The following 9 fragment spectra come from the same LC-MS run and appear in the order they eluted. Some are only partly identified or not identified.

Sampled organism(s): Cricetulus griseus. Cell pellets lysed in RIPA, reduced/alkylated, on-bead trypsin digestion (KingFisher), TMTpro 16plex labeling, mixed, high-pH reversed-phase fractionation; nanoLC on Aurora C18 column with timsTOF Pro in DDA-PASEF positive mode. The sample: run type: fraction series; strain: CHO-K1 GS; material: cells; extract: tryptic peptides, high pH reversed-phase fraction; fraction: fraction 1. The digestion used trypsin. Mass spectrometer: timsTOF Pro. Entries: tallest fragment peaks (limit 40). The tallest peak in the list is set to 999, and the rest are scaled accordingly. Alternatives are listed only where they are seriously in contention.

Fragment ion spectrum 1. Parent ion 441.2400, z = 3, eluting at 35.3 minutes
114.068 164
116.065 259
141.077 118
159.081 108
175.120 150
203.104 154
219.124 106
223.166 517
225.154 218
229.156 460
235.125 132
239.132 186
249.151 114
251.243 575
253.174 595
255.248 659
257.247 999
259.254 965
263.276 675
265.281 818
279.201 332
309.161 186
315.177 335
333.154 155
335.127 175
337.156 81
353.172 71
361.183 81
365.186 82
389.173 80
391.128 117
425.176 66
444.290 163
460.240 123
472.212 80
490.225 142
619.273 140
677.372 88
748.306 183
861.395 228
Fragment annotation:
ion	m/z
y1 +R	175.120
y3 +AD	361.183
y4 +E	490.225
y5 +E	619.273
y6 +E	748.306
y7 +L	861.395
y4-18	472.212
Match: [TMTpro]-RLEEEADR
Confidence: very likely, 90%
Not ruled out: none
Matched intensity: 9%; Backbone bonds with an ion: 6 of 7; Neutral mass: 1320.698 Da

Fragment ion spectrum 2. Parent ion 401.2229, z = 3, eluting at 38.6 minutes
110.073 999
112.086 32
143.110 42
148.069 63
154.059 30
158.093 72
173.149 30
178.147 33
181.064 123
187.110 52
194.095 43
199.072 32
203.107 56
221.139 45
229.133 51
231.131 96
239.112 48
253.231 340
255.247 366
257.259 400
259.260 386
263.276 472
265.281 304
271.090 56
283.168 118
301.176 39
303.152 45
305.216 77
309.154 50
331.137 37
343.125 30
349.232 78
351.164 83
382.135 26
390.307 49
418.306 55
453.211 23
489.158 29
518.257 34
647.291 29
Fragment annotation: -
Match: none found
Neutral mass: 1200.647 Da

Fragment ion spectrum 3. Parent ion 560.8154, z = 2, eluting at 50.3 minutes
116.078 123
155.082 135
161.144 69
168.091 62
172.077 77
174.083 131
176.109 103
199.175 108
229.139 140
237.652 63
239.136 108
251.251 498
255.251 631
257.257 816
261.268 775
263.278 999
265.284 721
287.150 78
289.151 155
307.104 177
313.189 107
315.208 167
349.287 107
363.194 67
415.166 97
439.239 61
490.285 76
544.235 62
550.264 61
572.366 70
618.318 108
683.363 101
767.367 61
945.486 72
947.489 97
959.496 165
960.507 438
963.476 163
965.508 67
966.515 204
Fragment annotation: -
Match: no peptide assigned
Neutral mass: 1119.616 Da

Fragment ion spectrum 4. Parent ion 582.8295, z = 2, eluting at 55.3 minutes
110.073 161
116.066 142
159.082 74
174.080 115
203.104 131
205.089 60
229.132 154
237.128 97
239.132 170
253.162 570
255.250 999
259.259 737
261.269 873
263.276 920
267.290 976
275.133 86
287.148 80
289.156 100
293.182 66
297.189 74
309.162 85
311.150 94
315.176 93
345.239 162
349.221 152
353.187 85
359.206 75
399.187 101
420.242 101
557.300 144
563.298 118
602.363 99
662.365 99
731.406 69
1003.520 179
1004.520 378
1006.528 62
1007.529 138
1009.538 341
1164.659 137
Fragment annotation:
ion	m/z
y5	602.363
y6 +E	731.406
b2 +[TMTpro]-EE	563.298
b3 +V	662.365
parent	1164.659
Match: [TMTpro]-EEVTINR
Confidence: long shot, 30%
Not ruled out: [TMTpro]-EEVQSLR [long shot, 15%]
Neutral mass: 1163.644 Da

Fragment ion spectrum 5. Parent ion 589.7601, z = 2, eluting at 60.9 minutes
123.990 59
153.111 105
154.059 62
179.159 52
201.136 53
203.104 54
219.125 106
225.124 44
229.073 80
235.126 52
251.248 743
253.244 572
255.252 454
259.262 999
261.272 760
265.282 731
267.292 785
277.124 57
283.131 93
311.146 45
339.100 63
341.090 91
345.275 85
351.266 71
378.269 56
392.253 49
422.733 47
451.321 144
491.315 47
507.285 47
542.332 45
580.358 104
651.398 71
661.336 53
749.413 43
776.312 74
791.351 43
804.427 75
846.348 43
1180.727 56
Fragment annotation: -
Match: no confident match
Neutral mass: 1177.506 Da

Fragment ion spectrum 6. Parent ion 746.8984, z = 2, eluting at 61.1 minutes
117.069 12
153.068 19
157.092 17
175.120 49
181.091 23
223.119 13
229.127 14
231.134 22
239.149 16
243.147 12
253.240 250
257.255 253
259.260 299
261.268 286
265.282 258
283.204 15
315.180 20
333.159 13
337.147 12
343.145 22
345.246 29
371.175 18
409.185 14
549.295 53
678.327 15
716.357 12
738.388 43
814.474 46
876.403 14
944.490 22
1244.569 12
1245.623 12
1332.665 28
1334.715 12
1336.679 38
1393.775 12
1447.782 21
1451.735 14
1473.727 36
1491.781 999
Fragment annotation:
ion	m/z
y1 +R	175.120
y5	549.295
y8 +PDD	876.403
b6	944.490
parent-17(2+)	738.388
Match: [TMTpro]-ALQPDDSTVSR
Confidence: toss-up, 45%
Not ruled out: none
Neutral mass: 1491.782 Da

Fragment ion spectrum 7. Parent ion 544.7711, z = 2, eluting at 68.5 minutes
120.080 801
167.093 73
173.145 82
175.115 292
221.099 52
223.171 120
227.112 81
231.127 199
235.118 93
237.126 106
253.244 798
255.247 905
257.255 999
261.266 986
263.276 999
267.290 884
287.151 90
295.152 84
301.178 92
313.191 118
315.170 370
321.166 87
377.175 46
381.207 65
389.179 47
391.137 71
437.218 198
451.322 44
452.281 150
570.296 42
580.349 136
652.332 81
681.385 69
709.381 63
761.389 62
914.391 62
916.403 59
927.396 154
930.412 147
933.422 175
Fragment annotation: -
Match: unidentified
Neutral mass: 1087.528 Da

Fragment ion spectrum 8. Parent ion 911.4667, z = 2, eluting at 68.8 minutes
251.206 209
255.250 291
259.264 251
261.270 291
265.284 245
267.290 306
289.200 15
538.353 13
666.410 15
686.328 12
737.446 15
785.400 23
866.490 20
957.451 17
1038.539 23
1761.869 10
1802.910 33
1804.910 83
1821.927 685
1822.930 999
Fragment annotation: -
Match: none found
Neutral mass: 1820.919 Da

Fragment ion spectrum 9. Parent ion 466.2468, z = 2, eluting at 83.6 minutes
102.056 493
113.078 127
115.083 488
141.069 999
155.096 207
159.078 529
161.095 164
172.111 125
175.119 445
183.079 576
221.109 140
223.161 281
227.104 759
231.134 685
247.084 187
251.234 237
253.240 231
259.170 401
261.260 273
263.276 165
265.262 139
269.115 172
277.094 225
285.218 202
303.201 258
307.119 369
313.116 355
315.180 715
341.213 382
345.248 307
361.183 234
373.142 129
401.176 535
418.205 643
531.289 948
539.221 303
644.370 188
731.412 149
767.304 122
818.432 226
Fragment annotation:
ion	m/z
y1 +R	175.119
y3 +GE	361.183
y4 +G	418.205
y5 +L	531.289
y6 +L	644.370
y7 +S	731.412
y8 +S	818.432
y4-17	401.176
b2-18	183.079
imm E	102.056
Match: [Acetyl]-ASSLLGGER
Confidence: very likely, 95%
Not ruled out: none
Matched intensity: 31%; Backbone bonds with an ion: 7 of 8; Neutral mass: 930.479 Da